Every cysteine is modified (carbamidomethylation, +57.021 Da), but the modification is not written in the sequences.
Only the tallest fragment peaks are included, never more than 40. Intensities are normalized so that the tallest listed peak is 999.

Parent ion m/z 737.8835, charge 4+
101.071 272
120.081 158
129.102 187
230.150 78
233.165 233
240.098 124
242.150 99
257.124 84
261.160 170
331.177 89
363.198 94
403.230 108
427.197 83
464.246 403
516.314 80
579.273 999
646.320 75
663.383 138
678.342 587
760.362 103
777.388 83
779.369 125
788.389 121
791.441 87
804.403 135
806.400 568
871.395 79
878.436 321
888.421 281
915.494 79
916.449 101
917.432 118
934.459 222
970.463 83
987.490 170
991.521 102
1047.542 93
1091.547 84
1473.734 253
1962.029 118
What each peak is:
- y_3 +STR, 363.198
- y_4 +T, 464.246
- y_5 +D, 579.273
- y_6 +V, 678.342
- y_7 +Q, 806.400
- y_8 +Q, 934.459
- y_9 +L, 1047.542
- y_16, 1962.029
- b_2 +FL, 261.160
- b_5 +EQQ, 646.320
- b_6 +N, 760.362
- b_7 +Q, 888.421
- b_8 +V, 987.490
- y_7-18, 788.389
- y_8-18, 916.449
- y_8-17, 917.432
- y_12-18, 1473.734
- b_7-17, 871.395
- b_8-17, 970.463
- a_2, 233.165
- TK internal, 230.150
- LQ internal, 242.150
- QQ internal, 257.124
- KW(+15.99) internal, 331.177
- Q immonium, 101.071
- F immonium, 120.081
Call: FLEQQNQVLQTKW(+15.99)ELLQQVDTSTR
Chance of being right: 0.60

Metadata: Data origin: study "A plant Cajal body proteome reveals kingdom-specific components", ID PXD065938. Taxon: Nicotiana benthamiana. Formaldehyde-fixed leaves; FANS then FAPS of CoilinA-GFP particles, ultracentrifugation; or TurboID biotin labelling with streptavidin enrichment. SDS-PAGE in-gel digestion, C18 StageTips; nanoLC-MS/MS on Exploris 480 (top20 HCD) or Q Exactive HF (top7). Sample details: material: leaf; extract: streptavidin-enriched biotinylated proteins; treatment: biotin labelling; method: Q Exactive HF, top7; pooled peak list. Digestion was done with trypsin. Charge deconvolution was applied to those fragments whose charge was readable.